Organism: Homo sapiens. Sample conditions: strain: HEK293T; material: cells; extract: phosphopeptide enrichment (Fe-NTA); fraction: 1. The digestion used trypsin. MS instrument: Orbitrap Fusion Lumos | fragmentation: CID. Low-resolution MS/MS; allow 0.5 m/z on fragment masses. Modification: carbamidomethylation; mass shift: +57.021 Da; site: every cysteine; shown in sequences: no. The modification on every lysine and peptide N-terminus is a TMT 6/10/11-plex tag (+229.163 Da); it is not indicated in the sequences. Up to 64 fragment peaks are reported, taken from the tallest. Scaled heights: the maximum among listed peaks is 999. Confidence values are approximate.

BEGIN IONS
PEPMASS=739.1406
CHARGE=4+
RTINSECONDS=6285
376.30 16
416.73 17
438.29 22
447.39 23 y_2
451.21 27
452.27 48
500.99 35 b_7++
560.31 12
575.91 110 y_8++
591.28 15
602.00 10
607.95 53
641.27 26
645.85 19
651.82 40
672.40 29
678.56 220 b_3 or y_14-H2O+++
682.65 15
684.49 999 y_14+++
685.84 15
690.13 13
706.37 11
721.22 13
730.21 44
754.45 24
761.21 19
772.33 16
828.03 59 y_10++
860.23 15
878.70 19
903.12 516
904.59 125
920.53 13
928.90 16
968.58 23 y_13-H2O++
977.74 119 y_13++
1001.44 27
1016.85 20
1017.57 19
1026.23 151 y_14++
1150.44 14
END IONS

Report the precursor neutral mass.
2952.533 Da; that is (m/z − 1.00728) times 4.

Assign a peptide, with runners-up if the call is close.
  FDWGPAPPTTFKPNS(+79.97)PDLAK - near certain

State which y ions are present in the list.
y2, y8, y10, y13 and y14.

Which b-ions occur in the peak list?
b7.